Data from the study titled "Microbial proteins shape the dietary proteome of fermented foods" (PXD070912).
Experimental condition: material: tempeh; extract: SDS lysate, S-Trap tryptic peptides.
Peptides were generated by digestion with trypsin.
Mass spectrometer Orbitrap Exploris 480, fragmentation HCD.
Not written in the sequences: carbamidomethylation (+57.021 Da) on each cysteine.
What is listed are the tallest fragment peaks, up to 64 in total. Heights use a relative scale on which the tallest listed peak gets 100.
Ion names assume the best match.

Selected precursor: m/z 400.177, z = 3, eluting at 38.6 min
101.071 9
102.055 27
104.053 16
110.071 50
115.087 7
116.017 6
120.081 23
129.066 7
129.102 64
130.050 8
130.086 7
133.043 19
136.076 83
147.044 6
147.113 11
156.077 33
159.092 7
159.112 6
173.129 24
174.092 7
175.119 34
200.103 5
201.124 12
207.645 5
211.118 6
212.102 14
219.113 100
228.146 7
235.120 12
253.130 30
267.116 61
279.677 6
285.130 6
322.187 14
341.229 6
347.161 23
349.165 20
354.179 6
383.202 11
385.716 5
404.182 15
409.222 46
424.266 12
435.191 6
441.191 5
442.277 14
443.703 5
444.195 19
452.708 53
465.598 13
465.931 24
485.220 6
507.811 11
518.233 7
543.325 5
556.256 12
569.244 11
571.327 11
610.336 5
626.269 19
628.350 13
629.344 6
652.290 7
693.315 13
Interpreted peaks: 156.077 (y1+), 253.130 (y2+), 354.179 (y3+), 485.220 (y4+), 556.256 (y5+), 693.315 (y6+), 347.161 (y6++), 404.182 (y7++), 452.708 (y8++), 518.233 (y9++), 235.120 (y2-H2O+), 443.703 (y8-H2O++), 444.195 (y8-NH3++), 267.116 (a2+), 349.165 (internal PNH), 441.191 (internal HAMT), 652.290 (internal PNHAMT), 104.053 (imm. M), 110.071 (imm. H), 136.076 (imm. Y)
ID: YMPNHAMTPH (very strong)
Molecular formula: C52H75N15O14S2; Monoisotopic mass: 1197.5059 Da; Share of listed intensity explained: 42%; Bond coverage: 9 of 9; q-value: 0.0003; Specificity: one end was not made by the enzyme; Residues the ladder does not order: none